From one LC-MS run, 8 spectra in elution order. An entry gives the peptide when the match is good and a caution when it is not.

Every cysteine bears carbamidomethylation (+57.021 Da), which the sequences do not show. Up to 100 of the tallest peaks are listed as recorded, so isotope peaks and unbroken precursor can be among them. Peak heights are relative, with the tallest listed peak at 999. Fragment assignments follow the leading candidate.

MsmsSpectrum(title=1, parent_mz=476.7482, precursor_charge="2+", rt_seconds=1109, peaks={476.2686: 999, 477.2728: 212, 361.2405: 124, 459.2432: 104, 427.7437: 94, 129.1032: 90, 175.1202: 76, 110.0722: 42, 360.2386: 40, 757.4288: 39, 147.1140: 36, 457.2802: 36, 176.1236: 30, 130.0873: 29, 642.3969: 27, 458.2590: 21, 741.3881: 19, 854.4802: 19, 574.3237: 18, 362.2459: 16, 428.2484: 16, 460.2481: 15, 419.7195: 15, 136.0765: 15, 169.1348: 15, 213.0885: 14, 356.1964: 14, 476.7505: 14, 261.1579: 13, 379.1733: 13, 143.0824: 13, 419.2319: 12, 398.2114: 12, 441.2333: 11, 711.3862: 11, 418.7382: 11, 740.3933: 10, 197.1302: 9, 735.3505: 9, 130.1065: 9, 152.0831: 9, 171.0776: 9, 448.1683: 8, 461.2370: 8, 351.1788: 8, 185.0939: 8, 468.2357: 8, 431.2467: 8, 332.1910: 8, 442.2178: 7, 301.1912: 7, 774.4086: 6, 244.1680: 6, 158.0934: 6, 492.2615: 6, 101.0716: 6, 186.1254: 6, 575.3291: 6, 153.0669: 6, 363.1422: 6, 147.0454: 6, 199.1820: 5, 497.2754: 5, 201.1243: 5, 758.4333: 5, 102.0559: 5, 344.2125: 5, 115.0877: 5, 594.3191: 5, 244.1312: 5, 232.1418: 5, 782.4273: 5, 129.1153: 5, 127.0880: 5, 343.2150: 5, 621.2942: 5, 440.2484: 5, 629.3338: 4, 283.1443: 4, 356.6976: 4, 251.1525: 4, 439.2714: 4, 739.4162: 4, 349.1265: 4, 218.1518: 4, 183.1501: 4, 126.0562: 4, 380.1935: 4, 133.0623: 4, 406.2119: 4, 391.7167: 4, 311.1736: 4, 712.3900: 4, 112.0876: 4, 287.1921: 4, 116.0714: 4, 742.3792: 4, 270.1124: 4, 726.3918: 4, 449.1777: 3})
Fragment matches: no assignments
ID: no peptide assigned

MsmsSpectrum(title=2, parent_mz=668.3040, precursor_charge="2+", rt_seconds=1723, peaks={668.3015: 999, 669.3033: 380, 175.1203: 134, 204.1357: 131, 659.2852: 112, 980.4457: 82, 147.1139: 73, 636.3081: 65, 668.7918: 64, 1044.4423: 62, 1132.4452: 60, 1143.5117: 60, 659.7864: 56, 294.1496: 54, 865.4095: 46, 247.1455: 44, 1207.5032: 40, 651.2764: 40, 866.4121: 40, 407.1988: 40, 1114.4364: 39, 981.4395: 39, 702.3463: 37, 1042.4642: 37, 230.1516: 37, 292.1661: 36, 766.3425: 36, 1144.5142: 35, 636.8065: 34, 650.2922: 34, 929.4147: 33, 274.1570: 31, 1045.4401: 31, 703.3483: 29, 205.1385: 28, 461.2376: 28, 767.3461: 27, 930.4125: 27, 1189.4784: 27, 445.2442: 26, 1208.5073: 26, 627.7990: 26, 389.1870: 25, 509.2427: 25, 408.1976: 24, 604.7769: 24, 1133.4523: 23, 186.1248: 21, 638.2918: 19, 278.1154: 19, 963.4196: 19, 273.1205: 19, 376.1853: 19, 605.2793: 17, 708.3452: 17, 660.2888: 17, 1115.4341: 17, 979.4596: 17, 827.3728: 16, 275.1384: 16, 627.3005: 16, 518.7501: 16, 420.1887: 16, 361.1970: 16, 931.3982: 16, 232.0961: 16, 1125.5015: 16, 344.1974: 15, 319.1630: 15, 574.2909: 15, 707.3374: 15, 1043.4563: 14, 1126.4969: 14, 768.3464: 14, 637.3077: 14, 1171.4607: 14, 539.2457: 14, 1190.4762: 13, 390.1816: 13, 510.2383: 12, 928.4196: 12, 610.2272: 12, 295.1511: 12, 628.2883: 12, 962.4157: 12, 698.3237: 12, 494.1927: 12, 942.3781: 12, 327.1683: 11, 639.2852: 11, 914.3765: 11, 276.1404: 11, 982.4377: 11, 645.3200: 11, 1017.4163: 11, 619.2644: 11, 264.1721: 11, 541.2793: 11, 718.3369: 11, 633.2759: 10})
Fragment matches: no assignments
ID: none found

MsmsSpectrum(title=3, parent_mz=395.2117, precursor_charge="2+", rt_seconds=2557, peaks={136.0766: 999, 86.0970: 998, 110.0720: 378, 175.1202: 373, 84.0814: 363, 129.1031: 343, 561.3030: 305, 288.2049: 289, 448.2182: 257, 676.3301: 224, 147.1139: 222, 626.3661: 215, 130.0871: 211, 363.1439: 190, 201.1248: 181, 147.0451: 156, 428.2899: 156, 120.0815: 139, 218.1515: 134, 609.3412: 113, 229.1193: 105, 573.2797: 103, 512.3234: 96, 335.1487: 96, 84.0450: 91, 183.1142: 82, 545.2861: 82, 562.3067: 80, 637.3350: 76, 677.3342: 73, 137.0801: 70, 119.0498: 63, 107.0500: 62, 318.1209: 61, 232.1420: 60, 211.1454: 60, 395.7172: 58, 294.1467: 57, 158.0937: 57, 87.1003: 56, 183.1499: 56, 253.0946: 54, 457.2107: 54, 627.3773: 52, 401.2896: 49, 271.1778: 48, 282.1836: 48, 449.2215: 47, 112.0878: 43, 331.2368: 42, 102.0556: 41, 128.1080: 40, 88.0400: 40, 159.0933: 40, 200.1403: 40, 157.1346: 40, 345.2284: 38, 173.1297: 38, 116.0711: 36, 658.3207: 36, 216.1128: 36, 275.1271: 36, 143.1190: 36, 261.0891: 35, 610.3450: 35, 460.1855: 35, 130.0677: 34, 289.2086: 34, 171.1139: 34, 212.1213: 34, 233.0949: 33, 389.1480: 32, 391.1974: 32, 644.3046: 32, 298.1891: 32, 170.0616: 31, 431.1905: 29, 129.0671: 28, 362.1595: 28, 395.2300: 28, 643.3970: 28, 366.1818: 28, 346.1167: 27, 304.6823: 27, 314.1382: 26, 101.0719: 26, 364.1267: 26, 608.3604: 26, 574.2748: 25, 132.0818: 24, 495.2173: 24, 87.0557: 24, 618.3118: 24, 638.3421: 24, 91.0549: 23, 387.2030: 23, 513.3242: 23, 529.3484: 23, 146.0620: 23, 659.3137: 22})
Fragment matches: 86.0970 -> immonium L/I; 87.1003 -> immonium L/I isotope; 88.0400 -> immonium D; 112.0878 -> immonium R-NH3; 158.0937 -> y1-NH3; 175.1202 -> y1; 201.1248 -> a2; 229.1193 -> b2; 391.1974 -> y3; 431.1905 -> y4-NH3; 448.2182 -> y4; 449.2215 -> y4 isotope; 561.3030 -> y5; 562.3067 -> y5 isotope; 658.3207 -> y6-H2O; 676.3301 -> y6; 677.3342 -> y6 isotope
ID: LDLGTDR
Confidence in the match: highly likely

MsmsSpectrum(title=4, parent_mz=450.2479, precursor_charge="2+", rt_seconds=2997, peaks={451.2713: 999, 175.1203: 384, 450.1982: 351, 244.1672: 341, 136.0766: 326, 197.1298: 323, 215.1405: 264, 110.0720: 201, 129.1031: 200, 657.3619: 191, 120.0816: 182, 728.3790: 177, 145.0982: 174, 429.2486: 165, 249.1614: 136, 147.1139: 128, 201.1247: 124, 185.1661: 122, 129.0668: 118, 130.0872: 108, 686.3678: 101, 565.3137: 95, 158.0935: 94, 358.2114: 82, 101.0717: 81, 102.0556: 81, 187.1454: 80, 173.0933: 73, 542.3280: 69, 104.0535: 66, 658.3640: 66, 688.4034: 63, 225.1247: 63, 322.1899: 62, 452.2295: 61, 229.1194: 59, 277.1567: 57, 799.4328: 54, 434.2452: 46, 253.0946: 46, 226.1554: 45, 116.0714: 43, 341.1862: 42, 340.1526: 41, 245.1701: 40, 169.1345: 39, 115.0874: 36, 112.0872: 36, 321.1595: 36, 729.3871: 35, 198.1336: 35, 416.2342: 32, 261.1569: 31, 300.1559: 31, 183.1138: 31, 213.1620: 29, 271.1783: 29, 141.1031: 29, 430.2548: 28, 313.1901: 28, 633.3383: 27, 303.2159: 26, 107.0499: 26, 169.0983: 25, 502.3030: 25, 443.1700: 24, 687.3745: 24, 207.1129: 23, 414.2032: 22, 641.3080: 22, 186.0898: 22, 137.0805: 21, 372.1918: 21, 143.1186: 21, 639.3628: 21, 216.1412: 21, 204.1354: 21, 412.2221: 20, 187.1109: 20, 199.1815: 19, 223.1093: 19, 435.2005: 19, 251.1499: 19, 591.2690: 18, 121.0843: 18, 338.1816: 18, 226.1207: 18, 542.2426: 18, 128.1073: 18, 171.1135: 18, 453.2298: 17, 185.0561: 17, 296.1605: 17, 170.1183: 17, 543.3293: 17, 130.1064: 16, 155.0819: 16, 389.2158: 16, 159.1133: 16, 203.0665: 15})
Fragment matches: 102.0556 -> a1; 129.1031 -> y1-H2O; 130.0872 -> y1-NH3; 130.1064 -> y1-H2O isotope; 147.1139 -> y1; 215.1405 -> a2; 216.1412 -> a2 isotope; 225.1247 -> b2-H2O; 226.1554 -> y2-H2O; 244.1672 -> y2; 245.1701 -> y2 isotope; 300.1559 -> int DLA; 340.1526 -> b3-H2O; 341.1862 -> y3-NH3; 358.2114 -> y3; 412.2221 -> y4-NH3; 414.2032 -> int DLAN; 429.2486 -> y4; 430.2548 -> y4 isotope; 542.3280 -> y5; 543.3293 -> y5 isotope; 657.3619 -> y6; 658.3640 -> y6 isotope
ID: EIDLANPK
Confidence in the match: highly likely

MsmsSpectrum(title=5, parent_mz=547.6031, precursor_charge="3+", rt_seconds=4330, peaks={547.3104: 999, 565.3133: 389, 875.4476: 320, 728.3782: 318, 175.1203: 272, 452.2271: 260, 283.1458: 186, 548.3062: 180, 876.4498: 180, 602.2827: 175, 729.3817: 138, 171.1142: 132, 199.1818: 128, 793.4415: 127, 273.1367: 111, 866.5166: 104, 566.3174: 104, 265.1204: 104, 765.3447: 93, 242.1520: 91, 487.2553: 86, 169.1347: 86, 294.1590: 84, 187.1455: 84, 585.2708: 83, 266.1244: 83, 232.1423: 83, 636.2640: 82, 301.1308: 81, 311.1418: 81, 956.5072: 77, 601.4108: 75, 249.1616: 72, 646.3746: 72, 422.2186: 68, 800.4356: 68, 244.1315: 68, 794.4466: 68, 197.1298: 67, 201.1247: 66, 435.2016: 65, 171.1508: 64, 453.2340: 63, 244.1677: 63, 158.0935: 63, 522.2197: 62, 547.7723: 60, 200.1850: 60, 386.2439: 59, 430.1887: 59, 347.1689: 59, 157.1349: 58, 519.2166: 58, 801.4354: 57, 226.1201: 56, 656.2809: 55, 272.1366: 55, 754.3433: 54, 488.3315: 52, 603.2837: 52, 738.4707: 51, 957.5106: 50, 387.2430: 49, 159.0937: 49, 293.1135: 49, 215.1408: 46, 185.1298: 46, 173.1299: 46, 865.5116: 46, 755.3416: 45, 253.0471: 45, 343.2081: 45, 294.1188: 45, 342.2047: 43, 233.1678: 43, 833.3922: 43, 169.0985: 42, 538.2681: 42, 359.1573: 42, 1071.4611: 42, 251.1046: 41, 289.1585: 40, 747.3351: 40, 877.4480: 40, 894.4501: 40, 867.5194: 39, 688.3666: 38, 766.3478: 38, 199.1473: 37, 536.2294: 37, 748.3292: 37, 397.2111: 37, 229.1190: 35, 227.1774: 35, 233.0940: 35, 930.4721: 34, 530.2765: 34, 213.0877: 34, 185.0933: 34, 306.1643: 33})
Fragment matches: 158.0935 -> y1-NH3; 159.0937 -> immonium W; 175.1203 -> y1; 226.1201 -> b2-H2O; 244.1315 -> b2; 306.1643 -> y2; 347.1689 -> y6-H2O 2+; 422.2186 -> b7 2+; 435.2016 -> y8 2+; 487.2553 -> b4; 930.4721 -> b8
ID: DKKDWVASGNFSMR
Confidence in the match: about even

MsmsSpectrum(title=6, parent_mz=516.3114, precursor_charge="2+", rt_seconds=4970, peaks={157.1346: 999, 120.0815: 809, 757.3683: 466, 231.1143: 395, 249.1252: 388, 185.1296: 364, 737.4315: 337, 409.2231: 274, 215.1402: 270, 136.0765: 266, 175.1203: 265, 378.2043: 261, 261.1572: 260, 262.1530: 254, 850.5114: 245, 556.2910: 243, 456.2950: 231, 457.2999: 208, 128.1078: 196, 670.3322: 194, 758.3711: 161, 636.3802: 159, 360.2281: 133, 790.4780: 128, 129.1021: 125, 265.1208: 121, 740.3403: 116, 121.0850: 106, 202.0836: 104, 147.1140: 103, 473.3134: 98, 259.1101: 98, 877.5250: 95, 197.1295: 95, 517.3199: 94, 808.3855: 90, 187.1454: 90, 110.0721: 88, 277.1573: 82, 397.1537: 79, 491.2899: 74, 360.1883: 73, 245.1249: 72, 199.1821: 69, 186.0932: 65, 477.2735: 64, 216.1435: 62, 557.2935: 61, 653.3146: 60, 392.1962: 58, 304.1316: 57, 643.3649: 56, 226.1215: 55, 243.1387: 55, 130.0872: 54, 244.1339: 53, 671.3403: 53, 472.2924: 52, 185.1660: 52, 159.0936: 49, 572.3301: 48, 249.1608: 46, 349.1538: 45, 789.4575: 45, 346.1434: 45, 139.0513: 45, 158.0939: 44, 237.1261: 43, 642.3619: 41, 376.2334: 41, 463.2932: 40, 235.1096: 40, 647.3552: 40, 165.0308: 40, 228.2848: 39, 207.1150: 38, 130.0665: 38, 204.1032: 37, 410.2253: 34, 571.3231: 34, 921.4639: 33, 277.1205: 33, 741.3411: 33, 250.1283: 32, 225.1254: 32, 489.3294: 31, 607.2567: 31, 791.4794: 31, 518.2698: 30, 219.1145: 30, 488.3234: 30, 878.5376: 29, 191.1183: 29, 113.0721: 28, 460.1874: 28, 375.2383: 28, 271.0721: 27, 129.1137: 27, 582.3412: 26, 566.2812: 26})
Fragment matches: no assignments
ID: unknown

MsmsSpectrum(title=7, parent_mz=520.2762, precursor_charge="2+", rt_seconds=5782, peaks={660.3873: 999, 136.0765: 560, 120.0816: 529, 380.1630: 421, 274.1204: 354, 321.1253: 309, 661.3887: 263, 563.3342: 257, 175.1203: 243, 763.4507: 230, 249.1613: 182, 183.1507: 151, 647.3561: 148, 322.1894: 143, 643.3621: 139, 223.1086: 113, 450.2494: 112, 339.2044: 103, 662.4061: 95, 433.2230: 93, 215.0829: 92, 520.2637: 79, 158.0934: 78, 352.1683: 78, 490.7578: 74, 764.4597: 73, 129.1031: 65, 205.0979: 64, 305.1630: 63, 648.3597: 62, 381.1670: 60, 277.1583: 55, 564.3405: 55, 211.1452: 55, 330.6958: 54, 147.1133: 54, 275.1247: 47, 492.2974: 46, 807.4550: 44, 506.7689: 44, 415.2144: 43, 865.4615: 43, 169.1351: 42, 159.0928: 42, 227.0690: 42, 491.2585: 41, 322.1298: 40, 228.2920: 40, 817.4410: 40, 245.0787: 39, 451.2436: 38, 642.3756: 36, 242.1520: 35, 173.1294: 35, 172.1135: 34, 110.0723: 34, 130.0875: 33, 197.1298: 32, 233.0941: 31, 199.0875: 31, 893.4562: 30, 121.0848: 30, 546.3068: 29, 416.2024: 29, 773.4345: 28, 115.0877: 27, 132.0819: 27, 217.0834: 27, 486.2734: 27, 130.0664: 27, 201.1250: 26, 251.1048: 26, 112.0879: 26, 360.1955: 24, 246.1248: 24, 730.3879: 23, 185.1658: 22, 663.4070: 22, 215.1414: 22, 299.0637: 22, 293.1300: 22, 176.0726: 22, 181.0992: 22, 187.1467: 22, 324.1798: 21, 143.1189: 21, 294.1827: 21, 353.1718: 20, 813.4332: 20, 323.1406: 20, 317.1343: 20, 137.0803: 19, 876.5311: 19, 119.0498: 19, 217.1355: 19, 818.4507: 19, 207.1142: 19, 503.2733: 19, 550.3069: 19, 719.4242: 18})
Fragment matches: 112.0879 -> immonium R-NH3; 120.0816 -> immonium F; 121.0848 -> immonium F isotope; 158.0934 -> y1-NH3; 175.1203 -> y1; 293.1300 -> a2; 321.1253 -> b2; 322.1298 -> b2 isotope; 360.1955 -> int VLM(ox); 433.2230 -> b7 2+; 450.2494 -> y3; 546.3068 -> y4-NH3; 563.3342 -> y4; 564.3405 -> y4 isotope; 662.4061 -> y5; 663.4070 -> y5 isotope; 719.4242 -> y6
ID: (ac)-MFGVLM(ox)KR
Confidence in the match: less likely
Could also be: NYTPLM(ox)KR with an M+1 precursor [less likely]

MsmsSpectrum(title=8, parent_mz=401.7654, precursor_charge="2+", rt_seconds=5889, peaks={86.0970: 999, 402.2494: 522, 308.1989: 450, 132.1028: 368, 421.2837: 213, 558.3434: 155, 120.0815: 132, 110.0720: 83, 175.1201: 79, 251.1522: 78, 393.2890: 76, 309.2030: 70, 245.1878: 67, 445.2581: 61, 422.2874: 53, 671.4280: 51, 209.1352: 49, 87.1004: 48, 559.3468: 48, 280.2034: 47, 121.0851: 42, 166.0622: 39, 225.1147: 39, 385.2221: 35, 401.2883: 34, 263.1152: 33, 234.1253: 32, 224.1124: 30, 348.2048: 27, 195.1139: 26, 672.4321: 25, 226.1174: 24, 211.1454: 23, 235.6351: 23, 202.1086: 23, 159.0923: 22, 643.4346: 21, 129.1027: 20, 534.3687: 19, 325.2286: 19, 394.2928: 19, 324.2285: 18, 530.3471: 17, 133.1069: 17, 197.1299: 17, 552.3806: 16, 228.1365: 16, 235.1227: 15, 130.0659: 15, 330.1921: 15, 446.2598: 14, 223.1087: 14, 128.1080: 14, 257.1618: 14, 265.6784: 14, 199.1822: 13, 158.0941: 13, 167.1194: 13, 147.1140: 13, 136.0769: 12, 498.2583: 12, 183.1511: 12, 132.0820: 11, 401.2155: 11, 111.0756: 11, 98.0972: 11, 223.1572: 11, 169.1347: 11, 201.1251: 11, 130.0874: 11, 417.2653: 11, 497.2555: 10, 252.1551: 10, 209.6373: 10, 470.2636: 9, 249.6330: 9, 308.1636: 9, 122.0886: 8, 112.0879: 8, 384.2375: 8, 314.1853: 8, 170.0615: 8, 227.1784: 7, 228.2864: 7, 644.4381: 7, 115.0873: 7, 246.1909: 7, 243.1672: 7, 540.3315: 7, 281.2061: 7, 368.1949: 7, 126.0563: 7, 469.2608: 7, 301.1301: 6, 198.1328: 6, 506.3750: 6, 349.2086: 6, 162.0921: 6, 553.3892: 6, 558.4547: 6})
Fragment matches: 86.0970 -> immonium L/I; 87.1004 -> immonium L/I isotope; 110.0720 -> immonium H; 111.0756 -> immonium H isotope; 132.1028 -> y1; 133.1069 -> y1 isotope; 167.1194 -> int PP-CO; 183.1511 -> int PL-CO; 195.1139 -> int PP; 211.1454 -> int PL; 223.1572 -> a2; 227.1784 -> y2-H2O; 235.1227 -> int HP; 245.1878 -> y2; 246.1909 -> y2 isotope; 251.1522 -> b2; 252.1551 -> b2 isotope; 308.1989 -> int PPL; 309.2030 -> int PPL isotope; 324.2285 -> int PLL; 330.1921 -> b3-H2O; 348.2048 -> b3; 349.2086 -> b3 isotope; 417.2653 -> a4; 421.2837 -> int PPLL; 422.2874 -> int PPLL isotope; 445.2581 -> b4; 446.2598 -> b4 isotope; 530.3471 -> a5; 540.3315 -> b5-H2O; 552.3806 -> y5; 553.3892 -> y5 isotope; 558.3434 -> b5; 559.3468 -> b5 isotope; 643.4346 -> a6; 644.4381 -> a6 isotope; 671.4280 -> b6; 672.4321 -> b6 isotope
ID: IHPPLLL
Confidence in the match: about even

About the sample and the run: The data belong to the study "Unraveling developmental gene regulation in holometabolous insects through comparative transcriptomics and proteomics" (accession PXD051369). The sample comes from Bombyx mori. The sample: material: whole animal; time: egg, freshly laid (white); stage: egg. The peptides result from digestion with trypsin. Data were collected with HCD fragmentation on Orbitrap Exploris 480.